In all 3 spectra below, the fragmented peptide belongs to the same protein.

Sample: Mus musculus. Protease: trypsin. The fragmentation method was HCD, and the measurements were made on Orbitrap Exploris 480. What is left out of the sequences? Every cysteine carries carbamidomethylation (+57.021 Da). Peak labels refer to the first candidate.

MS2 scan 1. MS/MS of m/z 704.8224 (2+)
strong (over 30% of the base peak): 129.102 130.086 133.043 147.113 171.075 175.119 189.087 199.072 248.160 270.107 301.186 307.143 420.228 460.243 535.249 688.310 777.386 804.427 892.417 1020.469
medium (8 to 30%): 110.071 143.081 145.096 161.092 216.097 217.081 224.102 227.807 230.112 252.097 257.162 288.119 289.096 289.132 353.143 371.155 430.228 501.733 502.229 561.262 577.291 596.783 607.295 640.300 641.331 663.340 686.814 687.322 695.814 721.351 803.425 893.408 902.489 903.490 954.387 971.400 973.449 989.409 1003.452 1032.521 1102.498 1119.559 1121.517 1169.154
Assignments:
y1-H2O: 129.102
y1-NH3: 130.086
C(cam) immonium: 133.043
y1: 147.113
a2: 189.087
b2-H2O: 199.072
b2: 217.081
internal TQ: 230.112
b3-H2O: 270.107
b3: 288.119
y2-H2O: 289.132
y2: 307.143
b4-H2O: 371.155
y3: 420.228
y8-H2O++: 501.733
y8-NH3++: 502.229
y4: 535.249
y9++: 561.262
y10++: 596.783
y11++: 640.300
y5: 663.340
precursor-H2O++: 695.814
y6: 777.386
y7: 892.417
b9-H2O: 971.400
b9: 989.409
y8-NH3: 1003.452
y8: 1020.469
b10: 1102.498
y9: 1121.517
First choice: ESATQDNKDICK
Reliability: 99%
Not ruled out: none close

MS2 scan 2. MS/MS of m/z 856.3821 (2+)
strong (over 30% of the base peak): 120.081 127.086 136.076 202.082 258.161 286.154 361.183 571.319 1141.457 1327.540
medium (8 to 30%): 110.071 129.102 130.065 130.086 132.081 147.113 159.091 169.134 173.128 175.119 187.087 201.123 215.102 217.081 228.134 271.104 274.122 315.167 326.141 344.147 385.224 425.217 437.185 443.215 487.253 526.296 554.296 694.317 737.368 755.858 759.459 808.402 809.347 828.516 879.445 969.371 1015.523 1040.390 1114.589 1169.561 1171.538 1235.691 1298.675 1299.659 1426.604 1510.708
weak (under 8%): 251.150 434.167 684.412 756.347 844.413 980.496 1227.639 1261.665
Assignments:
F immonium: 120.081
W immonium: 159.091
y1: 175.119
a2: 258.161
b2: 286.154
y3: 361.183
b3: 385.224
y6: 694.317
y7: 809.347
y8: 969.371
y10: 1141.457
y11: 1327.540
y12: 1426.604
First choice: VWVWTACDFADGER
Reliability: 99%
Not ruled out: none close

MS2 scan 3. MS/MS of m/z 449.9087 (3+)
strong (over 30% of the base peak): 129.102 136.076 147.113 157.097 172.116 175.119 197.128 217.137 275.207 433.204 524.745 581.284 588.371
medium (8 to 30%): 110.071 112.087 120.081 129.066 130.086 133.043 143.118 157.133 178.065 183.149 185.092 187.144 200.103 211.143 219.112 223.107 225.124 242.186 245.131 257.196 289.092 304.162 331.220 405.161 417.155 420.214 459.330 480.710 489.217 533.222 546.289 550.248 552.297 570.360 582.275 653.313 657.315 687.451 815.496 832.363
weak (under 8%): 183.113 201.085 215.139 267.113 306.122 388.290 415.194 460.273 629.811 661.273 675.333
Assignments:
y1-H2O: 129.102
y1-NH3: 130.086
C(cam) immonium: 133.043
y1: 147.113
a2: 217.137
b2: 245.131
y2-H2O: 257.196
y2: 275.207
y3: 388.290
b3: 405.161
internal CQQ: 417.155
y4: 459.330
b4: 533.222
y9++: 552.297
y5-H2O: 570.360
y5: 588.371
b5: 661.273
y7: 815.496
First choice: MICQQVEAIKK
Reliability: 99%
Not ruled out: none close

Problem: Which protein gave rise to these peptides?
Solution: E3 SUMO-protein ligase RanBP2 (Ranbp2, Q9ERU9).